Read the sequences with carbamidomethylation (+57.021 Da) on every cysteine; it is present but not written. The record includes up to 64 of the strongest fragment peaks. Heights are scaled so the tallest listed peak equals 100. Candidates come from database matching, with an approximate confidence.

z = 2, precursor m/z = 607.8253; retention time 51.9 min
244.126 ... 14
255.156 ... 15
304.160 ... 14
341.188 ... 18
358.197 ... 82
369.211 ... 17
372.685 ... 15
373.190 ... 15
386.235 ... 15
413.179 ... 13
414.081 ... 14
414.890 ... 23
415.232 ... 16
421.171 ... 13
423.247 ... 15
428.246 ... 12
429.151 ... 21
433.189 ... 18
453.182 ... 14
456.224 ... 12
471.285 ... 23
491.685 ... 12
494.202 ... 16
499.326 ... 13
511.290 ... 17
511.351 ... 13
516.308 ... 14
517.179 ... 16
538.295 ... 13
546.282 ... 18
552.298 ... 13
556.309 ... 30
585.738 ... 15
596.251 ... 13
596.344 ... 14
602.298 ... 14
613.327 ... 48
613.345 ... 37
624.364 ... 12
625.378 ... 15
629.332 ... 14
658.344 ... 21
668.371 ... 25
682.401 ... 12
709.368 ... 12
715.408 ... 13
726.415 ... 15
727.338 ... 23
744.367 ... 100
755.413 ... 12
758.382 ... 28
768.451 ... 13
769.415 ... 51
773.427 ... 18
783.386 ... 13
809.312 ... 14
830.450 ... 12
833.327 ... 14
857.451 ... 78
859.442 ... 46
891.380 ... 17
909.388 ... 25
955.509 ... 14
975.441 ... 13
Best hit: SGVAQLGMIPIE
Conf.: more likely than not, 70%
Neutral mass: 1213.636 Da
Explained peaks:
244.126 ... 14 = b3+
255.156 ... 15 = unassigned
304.160 ... 14 = unassigned
341.188 ... 18 = unassigned
358.197 ... 82 = y3+
369.211 ... 17 = unassigned
372.685 ... 15 = unassigned
373.190 ... 15 = unassigned
386.235 ... 15 = unassigned
413.179 ... 13 = unassigned
414.081 ... 14 = unassigned
414.890 ... 23 = unassigned
415.232 ... 16 = unassigned
421.171 ... 13 = unassigned
423.247 ... 15 = unassigned
428.246 ... 12 = unassigned
429.151 ... 21 = unassigned
433.189 ... 18 = unassigned
453.182 ... 14 = unassigned
456.224 ... 12 = unassigned
471.285 ... 23 = y4+
491.685 ... 12 = unassigned
494.202 ... 16 = unassigned
499.326 ... 13 = unassigned
511.290 ... 17 = unassigned
511.351 ... 13 = unassigned
516.308 ... 14 = unassigned
517.179 ... 16 = unassigned
538.295 ... 13 = b6-H2O+
546.282 ... 18 = unassigned
552.298 ... 13 = unassigned
556.309 ... 30 = b6+
585.738 ... 15 = unassigned
596.251 ... 13 = unassigned
596.344 ... 14 = unassigned
602.298 ... 14 = unassigned
613.327 ... 48 = b7+
613.345 ... 37 = unassigned
624.364 ... 12 = unassigned
625.378 ... 15 = unassigned
629.332 ... 14 = unassigned
658.344 ... 21 = unassigned
668.371 ... 25 = unassigned
682.401 ... 12 = unassigned
709.368 ... 12 = unassigned
715.408 ... 13 = unassigned
726.415 ... 15 = unassigned
727.338 ... 23 = b8-NH3+
744.367 ... 100 = b8+
755.413 ... 12 = unassigned
758.382 ... 28 = unassigned
768.451 ... 13 = unassigned
769.415 ... 51 = unassigned
773.427 ... 18 = unassigned
783.386 ... 13 = unassigned
809.312 ... 14 = unassigned
830.450 ... 12 = unassigned
833.327 ... 14 = unassigned
857.451 ... 78 = b9+
859.442 ... 46 = unassigned
891.380 ... 17 = unassigned
909.388 ... 25 = unassigned
955.509 ... 14 = unassigned
975.441 ... 13 = unassigned

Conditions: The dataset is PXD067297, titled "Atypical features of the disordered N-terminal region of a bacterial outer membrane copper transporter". Organism of origin: Caulobacter vibrioides NA1000. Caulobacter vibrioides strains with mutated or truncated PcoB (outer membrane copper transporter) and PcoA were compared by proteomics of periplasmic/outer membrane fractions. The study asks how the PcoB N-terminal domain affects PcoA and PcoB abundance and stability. Experimental condition: strain: NA1000; medium: PYE. The digestion used trypsin. What were the spectra measured on? timsTOF Pro.